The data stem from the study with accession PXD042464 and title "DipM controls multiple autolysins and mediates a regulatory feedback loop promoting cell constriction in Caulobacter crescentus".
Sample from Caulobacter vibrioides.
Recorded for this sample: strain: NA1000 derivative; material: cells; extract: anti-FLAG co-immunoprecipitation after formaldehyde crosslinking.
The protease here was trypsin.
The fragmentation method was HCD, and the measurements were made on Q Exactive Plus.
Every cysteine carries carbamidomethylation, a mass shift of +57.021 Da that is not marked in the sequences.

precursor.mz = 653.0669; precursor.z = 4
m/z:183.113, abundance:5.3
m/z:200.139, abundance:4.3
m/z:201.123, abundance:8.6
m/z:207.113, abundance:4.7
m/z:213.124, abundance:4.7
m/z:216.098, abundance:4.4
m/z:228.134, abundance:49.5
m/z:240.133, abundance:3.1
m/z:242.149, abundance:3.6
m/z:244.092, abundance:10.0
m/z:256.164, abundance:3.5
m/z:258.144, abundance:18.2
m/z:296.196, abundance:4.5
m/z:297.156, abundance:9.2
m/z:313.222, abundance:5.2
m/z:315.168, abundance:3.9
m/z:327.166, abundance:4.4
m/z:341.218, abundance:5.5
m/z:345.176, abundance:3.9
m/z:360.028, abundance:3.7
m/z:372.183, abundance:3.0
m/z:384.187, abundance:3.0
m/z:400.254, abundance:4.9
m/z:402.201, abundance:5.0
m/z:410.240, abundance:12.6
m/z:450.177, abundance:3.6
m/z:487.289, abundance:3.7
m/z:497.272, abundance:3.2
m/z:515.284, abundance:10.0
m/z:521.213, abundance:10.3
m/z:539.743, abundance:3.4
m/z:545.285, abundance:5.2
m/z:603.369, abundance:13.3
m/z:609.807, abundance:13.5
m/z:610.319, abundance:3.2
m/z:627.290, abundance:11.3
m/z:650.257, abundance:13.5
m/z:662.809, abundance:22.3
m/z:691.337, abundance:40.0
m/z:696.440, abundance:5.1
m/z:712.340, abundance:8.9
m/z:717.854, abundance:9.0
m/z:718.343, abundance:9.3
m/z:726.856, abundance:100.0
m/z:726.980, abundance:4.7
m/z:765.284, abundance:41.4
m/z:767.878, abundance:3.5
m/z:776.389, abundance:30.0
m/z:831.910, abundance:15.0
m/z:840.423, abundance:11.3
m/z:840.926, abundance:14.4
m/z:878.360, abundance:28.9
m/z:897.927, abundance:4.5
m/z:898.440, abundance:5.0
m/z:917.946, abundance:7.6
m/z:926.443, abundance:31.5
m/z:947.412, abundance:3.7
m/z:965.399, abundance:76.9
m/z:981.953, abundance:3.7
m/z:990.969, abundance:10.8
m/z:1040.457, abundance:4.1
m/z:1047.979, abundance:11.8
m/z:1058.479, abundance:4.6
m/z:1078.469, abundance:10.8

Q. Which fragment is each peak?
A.
m/z 183.113: internal LS-H2O
m/z 201.123: internal LS
m/z 216.098: internal NE-CO
m/z 240.133: y(6) 3+
m/z 244.092: internal NE
m/z 258.144: b(3)
m/z 315.168: internal GLSG
m/z 327.166: b(4)-H2O
m/z 345.176: b(4)
m/z 384.187: b(5)-H2O
m/z 402.201: b(5)
m/z 487.289: a(6)
m/z 497.272: b(6)-H2O
m/z 515.284: b(6)
m/z 545.285: y(9) 2+
m/z 603.369: y(5)
m/z 609.807: y(10) 2+
m/z 691.337: y(11) 2+
m/z 717.854: y(12)-H2O 2+
m/z 718.343: y(12)-NH3 2+
m/z 726.856: y(12) 2+
m/z 767.878: y(13)-NH3 2+
m/z 776.389: y(13) 2+
m/z 831.910: y(14)-NH3 2+
m/z 840.423: y(14) 2+
m/z 840.926: y(14) 2+ isotope
m/z 897.927: y(15) 2+
m/z 917.946: y(16)-NH3 2+
m/z 926.443: y(16) 2+
m/z 981.953: y(17)-H2O 2+
m/z 990.969: y(17) 2+
m/z 1040.457: b(11)-H2O
m/z 1047.979: y(18) 2+
m/z 1058.479: b(11)

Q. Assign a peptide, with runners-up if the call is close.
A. SGLSGLNEGDQVAYELEEDRRSGK
ID confidence: 99%
Probable co-eluting peptide: GGLLSLDEACDR, 2+, precursor 653.31. Ions: b(3) 228.134, b(4) 341.218, y(3) 450.177, y(4) 521.213, y(5) 650.257, y(6) 765.284, y(7) 878.360, y(8) 965.399